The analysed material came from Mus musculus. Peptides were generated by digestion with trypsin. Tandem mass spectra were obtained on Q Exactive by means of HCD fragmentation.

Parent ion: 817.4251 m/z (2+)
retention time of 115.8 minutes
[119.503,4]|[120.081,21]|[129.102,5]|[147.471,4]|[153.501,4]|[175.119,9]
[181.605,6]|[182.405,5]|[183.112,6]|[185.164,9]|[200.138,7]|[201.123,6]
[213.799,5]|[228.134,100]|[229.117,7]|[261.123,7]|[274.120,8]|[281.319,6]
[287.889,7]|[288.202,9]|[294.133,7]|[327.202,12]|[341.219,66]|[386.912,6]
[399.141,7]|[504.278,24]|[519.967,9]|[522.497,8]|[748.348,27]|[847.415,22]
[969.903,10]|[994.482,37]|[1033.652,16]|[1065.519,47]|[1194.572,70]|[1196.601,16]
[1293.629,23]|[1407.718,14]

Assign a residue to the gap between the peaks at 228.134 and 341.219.
The difference is 113.085, which corresponds to leucine or isoleucine (L/I), residue mass 113.084.

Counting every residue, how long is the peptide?
Its length is 14 residues.

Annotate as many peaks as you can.
175.119 = y(1)+ +R, 288.202 = y(2)+ +L, 504.278 = y(4)+ +SE, 748.348 = y(6)+ +ED, 847.415 = y(7)+ +V, 994.482 = y(8)+ +F, 1065.519 = y(9)+ +A, 1194.572 = y(10)+ +E, 1293.629 = y(11)+ +V, 228.134 = b(2)+ +LN, 341.219 = b(3)+ +L, 200.138 = a(2)+, 201.123 = int(VE-CO), 229.117 = int(VE), 327.202 = int(NLV), 120.081 = F immonium

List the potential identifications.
{"LNLVEAFVEDSELR": "almost certain, 99%"}

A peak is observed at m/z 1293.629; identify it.
For m/z 1293.629, the assignment is y(11)+: the last 11 residues (VEAFVEDSELR), charge 1+.

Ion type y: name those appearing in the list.
y1, y2, y4, y6, y7, y8, y9, y10 and y11.

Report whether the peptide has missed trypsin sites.
None.